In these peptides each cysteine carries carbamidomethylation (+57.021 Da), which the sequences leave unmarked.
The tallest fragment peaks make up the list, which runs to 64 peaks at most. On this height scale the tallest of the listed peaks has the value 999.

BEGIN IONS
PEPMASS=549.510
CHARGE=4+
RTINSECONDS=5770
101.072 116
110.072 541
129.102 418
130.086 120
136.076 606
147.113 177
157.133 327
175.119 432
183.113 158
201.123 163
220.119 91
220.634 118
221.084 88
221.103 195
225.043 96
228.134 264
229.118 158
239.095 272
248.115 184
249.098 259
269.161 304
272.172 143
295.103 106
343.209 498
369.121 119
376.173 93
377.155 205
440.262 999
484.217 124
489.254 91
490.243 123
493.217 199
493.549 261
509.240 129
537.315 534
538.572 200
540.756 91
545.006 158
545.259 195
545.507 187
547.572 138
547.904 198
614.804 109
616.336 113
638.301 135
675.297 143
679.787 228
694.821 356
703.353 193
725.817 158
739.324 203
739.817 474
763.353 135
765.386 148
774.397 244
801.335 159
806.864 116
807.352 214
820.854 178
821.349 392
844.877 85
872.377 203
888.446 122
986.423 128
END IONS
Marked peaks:
  101.072 a1
  110.072 immonium H
  136.076 immonium Y
  175.119 y1
  220.634 y4^2
  248.115 b2-H2O
  249.098 b2-NH3
  269.161 y5^2
  343.209 y3
  376.173 b3-H2O
  377.155 b3-NH3
  440.262 y4
  484.217 b7^2
  489.254 b4-H2O
  490.243 b4-NH3
  509.240 y12^3
  537.315 y5
  545.006 p-H2O^4
  545.259 p-NH3^4
  545.507 p-NH3^4 M+1
  614.804 y10^2
  675.297 b10-NH3^2
  694.821 y11^2
  739.324 b11-H2O^2
  739.817 b11-NH3^2
  763.353 y12^2
  820.854 b12-H2O^2
  821.349 b12-NH3^2
  844.877 y13^2
Peptide candidates:
  QHQLYHCQRDEYPPPAR [99%]
Chemical formula: C95H139N31O28S | Matched intensity: 56% | Organism: Homo sapiens | Observed mass: 2194.011 Da

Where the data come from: Organism(s): Homo sapiens. Sample details: material: ejaculated spermatozoa. Proteins were proteolysed with trypsin. The experiment used HCD for fragmentation.